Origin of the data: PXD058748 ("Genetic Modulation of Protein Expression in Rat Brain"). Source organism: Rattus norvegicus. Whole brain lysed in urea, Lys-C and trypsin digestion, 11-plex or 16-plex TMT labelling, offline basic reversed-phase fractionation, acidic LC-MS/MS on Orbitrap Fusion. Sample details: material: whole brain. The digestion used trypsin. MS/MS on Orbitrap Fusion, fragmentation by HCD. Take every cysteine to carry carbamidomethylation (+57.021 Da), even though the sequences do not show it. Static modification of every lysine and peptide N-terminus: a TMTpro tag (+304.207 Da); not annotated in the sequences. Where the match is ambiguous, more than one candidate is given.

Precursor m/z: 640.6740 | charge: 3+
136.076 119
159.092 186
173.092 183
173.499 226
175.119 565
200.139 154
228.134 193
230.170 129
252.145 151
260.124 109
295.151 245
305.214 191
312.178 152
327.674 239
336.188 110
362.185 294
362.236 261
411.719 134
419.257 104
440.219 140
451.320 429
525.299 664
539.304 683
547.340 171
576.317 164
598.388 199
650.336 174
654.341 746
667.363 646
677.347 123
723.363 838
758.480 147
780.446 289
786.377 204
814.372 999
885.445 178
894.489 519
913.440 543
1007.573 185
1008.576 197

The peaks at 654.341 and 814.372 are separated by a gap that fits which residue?
Here the gap is 160.031, a match for cysteine (C) with carbamidomethylation with its residue mass of 160.031.

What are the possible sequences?
GYECVLNIQGAVHR
Confidence: secure, 99%
Alternatives: none found

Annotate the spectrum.
136.08 [Y immonium], 175.12 [y1], 200.14 [int. LN-CO], 228.13 [int. LN], 295.15 [y2-NH3], 305.21 [tag ion], 312.18 [y2], 362.24 [b1], 525.30 [b2], 539.30 [y5], 650.34 [y6-NH3], 654.34 [b3], 667.36 [y6], 780.45 [y7], 786.38 [a4], 814.37 [b4], 885.45 [a5], 894.49 [y8], 913.44 [b5], 1007.57 [y9], 1008.58 [y9 isotope]

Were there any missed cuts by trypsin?
Zero.

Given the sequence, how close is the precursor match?
Taking 640.6742 as the calculated m/z, the error equals -0.3 ppm.